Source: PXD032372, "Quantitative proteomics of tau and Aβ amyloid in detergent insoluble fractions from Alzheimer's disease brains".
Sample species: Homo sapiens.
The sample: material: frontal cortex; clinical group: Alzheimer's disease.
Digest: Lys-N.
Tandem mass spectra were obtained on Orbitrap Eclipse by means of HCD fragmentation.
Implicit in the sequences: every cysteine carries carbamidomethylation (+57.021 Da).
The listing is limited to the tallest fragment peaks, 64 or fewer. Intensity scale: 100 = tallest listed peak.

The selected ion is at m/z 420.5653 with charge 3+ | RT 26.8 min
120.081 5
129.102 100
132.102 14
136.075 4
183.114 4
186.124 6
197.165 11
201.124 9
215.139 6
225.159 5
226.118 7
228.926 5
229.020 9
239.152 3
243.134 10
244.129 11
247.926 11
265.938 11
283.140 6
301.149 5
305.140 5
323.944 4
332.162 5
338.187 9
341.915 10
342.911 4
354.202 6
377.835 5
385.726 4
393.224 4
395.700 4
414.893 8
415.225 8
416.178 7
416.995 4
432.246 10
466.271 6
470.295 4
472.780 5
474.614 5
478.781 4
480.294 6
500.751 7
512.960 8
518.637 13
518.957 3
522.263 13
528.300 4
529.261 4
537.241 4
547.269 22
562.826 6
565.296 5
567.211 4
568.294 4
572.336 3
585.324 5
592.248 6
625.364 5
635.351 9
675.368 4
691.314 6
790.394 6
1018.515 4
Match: KIEVDKN[+0.9840]GKDL
Match probability: 99%
Modifications: deamidation on N7
Precursor mass error: -2.2 ppm
Share of listed intensity explained: 26%
Protein: Versican core protein (VCAN, P13611)
Protein positions: 68-78
Species: Homo sapiens
Residues the ladder does not order: K1-I2, E3-V4, G8-D10
Ion assignments: 132.102 is y1 | 432.246 is y4 | 547.269 is y5 | 675.368 is y6 | 338.187 is y6^2 | 790.394 is y7 | 395.700 is y7^2 | 1018.515 is y9 | 470.295 is b4 | 585.324 is b5 | 529.261 is y5-H2O | 500.751 is y9-H2O^2 | 225.159 is b2-NH3 | 354.202 is b3-NH3 | 568.294 is b5-NH3 | 414.893 is precursor-NH3^3 | 301.149 is internal KN[+0.9840]G | 416.178 is internal DKN[+0.9840]G | 415.225 is precursor-NH3^3 13C